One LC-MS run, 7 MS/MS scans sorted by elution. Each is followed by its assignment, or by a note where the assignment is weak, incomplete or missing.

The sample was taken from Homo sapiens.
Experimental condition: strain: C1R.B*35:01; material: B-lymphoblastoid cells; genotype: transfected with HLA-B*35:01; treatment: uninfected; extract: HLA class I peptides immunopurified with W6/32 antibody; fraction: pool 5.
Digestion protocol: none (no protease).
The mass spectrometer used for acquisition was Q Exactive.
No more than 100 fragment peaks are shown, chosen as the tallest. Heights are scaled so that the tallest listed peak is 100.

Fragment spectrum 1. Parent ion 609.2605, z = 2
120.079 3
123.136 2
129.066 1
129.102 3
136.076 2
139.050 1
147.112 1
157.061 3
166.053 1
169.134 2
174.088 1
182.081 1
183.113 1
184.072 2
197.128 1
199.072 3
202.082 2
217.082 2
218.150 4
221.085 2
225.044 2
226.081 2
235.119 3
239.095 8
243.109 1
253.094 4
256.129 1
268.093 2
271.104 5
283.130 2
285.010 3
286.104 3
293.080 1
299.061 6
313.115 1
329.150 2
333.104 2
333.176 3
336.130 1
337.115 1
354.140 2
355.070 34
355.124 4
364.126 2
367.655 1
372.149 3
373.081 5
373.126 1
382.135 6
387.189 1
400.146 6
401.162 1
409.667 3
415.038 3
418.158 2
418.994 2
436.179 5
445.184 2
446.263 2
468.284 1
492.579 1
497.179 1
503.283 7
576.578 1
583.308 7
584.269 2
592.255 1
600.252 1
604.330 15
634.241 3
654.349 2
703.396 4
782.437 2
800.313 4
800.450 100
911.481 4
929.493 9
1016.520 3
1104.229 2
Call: HPM[Oxidation]DHPSAFY, 80%; something unlisted, 20%
Precursor neutral mass: 1216.506 Da
Peaks accounted for:
436.179 → b8-H2O^2
800.313 → b7-H2O
634.241 → b5
409.667 → b7^2
120.079 → Imm-F
235.119 → b2
136.076 → Imm-Y
445.184 → b8^2
329.150 → y2
584.269 → y5
182.081 → y1
600.252 → precursor-H2O^2
497.179 → b4

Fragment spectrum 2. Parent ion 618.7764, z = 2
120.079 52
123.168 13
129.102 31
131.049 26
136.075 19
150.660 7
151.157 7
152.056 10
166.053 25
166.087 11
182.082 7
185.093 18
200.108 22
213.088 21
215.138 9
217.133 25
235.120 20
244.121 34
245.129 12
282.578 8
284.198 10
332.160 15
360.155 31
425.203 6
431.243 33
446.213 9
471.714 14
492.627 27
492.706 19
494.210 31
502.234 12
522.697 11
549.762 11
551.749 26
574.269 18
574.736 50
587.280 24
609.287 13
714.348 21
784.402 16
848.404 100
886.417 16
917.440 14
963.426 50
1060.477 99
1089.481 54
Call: none found
Precursor neutral mass: 1235.538 Da

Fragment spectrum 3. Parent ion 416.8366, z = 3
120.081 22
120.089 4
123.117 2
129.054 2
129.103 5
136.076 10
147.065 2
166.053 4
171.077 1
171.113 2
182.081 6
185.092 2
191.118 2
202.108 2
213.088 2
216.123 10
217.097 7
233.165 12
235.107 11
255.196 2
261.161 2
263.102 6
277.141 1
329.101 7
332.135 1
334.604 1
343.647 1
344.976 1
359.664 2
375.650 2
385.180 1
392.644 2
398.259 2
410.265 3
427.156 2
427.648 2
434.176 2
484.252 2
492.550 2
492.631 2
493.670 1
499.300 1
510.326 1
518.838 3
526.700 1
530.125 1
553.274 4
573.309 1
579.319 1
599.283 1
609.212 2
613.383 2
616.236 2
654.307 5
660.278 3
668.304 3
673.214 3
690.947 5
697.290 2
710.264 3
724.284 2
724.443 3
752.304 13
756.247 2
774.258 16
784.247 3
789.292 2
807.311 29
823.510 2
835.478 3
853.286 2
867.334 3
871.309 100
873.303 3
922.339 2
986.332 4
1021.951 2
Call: no reliable match
Precursor neutral mass: 1247.488 Da

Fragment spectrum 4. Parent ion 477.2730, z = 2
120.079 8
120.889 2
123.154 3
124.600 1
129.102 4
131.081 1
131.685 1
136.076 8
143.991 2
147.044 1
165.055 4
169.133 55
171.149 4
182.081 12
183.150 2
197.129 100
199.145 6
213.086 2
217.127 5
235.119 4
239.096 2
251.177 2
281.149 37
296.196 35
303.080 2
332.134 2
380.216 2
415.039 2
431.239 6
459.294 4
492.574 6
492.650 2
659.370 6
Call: VPVLSYLY, 55%; something unlisted, 45%
Precursor neutral mass: 952.531 Da
Peaks accounted for:
197.129 → b2
169.133 → a2
296.196 → b3
182.081 → y1
136.076 → Imm-Y
659.370 → b6

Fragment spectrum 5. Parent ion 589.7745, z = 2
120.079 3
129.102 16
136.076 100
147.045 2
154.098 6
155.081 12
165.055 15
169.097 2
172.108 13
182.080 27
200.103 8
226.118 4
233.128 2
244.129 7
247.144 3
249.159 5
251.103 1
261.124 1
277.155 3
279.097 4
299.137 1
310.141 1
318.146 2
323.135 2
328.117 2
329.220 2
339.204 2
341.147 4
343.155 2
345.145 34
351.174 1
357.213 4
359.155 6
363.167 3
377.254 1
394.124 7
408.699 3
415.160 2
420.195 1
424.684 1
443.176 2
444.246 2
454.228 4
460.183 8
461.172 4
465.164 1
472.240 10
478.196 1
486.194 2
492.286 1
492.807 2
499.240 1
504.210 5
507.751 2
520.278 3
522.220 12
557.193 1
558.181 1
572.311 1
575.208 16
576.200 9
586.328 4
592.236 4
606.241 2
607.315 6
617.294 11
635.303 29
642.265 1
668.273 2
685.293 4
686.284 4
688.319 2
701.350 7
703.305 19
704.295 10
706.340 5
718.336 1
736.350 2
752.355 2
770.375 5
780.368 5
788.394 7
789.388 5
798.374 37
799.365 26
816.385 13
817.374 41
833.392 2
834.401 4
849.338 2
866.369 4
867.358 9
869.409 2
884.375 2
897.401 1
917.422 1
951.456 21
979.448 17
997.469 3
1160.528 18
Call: QAYDDKIYY, 90%
Calculated monoisotopic mass: 1177.5292 Da
Mass error: +4.5 ppm
Cleavages seen: 6 of 8
Precursor neutral mass: 1177.534 Da
Residues the ladder does not order: Q1-A2, K6-I7
Peaks accounted for:
136.076 → Imm-Y
817.374 → b7-NH3
798.374 → y6-H2O
345.145 → y2
182.080 → y1
799.365 → y6-NH3
703.305 → b6-H2O
979.448 → y7
575.208 → b5-H2O
816.385 → y6
172.108 → a2
522.220 → int YDDK
472.240 → int DDKI
704.295 → b6-NH3
576.200 → b5-NH3
460.183 → b4-H2O
200.103 → b2
701.350 → y5
244.129 → int DK
394.124 → int YDD
359.155 → int DDK
249.159 → int IY-CO
357.213 → int DKI
279.097 → int YD
834.401 → b7
461.172 → b4-NH3
586.328 → y4
408.699 → y6^2
277.155 → int IY
997.469 → b8
363.167 → b3
520.278 → int DKIY
465.164 → int AYDD
251.103 → int YD-CO
478.196 → b4
499.240 → b8^2
351.174 → y5^2

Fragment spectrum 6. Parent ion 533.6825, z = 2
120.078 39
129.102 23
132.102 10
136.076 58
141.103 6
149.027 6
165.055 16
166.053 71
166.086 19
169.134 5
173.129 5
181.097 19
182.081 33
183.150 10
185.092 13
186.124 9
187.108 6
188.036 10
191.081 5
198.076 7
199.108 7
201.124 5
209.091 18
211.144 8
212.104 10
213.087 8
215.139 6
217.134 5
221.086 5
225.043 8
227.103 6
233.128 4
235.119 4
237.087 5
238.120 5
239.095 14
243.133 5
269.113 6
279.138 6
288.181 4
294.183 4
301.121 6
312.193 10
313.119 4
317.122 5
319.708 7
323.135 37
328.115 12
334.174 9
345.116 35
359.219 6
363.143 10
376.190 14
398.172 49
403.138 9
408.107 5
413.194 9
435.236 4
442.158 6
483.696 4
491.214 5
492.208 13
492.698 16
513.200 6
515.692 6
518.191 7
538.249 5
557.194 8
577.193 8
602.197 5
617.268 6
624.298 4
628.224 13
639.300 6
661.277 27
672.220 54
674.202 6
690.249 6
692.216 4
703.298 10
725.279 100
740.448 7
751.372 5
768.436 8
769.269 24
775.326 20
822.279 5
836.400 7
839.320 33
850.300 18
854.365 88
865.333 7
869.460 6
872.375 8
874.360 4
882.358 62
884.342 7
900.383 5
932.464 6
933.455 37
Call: unknown
Precursor neutral mass: 1065.350 Da

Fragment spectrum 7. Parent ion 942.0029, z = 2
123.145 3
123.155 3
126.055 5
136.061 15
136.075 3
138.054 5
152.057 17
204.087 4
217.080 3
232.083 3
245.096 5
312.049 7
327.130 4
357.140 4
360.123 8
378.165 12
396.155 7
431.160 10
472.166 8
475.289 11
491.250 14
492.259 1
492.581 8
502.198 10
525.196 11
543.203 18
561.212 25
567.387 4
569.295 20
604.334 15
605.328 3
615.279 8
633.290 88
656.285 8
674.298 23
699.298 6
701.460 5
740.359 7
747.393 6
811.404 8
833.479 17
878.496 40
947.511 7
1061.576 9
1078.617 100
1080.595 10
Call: none found
Precursor neutral mass: 1881.991 Da